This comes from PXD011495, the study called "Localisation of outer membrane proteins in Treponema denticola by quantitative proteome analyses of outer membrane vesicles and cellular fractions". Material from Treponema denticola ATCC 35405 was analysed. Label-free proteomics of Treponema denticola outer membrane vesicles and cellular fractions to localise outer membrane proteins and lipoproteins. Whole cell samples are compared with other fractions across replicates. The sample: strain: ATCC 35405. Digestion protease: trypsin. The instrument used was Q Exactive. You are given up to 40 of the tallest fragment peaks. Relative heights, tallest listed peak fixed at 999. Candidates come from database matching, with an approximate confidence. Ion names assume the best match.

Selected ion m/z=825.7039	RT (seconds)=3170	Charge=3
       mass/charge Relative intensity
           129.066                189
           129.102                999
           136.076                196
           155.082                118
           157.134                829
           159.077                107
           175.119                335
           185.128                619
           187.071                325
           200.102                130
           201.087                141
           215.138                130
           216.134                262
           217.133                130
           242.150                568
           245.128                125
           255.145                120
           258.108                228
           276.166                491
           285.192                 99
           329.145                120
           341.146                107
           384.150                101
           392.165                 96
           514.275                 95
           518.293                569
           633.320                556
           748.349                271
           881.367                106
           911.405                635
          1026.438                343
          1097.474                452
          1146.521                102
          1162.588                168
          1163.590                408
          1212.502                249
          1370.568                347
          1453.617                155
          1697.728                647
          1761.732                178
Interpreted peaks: y1 175.119, y2 276.166, y4 518.293, y5 633.320, y6 748.349, y7 911.405, y8 1026.438, y9 1097.474, y10 1212.502, y12 1370.568, y15 1761.732, y15²⁺ 881.367, b2 185.128, b3 242.150, y15-CH4SO 1697.728, a2 157.134, int. AG 129.066, int. GT 159.077, int. EG 187.071, int. AGA 200.102, int. AE 201.087, int. SK 216.134, int. PF-CO 217.133, int. PF 245.128, int. GAE 258.108, int. AGAE 329.145, int. PFM(+15.99) 392.165, Imm-Y 136.076
Peptide: IAGAEGSKPFM(+15.99)GTDADYDDLETR (99%)
Share of listed intensity explained: 78%
Cleavages seen: 13 of 22
Protein: Uncharacterized protein TP-0789 domain-containing protein (TDE_2703, Q73J73)
Position in protein: 118-140
Neutral mass: 2474.090 Da
Stretches of unproven order: I1-A2, A4-K8, P9-M11, G12-T13, L20-E21